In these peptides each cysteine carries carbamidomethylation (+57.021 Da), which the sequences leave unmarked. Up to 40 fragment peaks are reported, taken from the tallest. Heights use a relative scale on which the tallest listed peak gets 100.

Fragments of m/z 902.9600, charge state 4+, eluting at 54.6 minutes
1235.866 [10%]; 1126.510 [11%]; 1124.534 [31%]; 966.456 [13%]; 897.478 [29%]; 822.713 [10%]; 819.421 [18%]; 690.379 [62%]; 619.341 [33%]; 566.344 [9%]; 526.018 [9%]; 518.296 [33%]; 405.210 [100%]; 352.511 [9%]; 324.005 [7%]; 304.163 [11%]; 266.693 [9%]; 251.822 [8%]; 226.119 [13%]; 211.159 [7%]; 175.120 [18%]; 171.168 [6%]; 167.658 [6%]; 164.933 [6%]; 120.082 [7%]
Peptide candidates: {"SSLDRPQLPQVLQQSYIFPSSISAM[Oxidation]EATITER": "90%"}
Modified residues: oxidation on M25; Calculated mass: 3607.8192 Da; Precursor mass error: -2.3 ppm; Matched intensity: 77%; Cleavages seen: 10 of 31; Protein: ER membrane protein complex subunit 1 (EMC1, Q8N766); Residues: 823-854; Taxon: Homo sapiens; Neutral mass: 3607.811 Da
Peak labels: F immonium (120.082); y1 (175.120); internal PQ (226.119); y2 (304.163); y3 (405.210); y4 (518.296); y5 (619.341); y6 (690.379); y7 (819.421); b8 (897.478); y8 (966.456); y10 (1124.534)

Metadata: Taxonomy: Homo sapiens. Fragmented by HCD.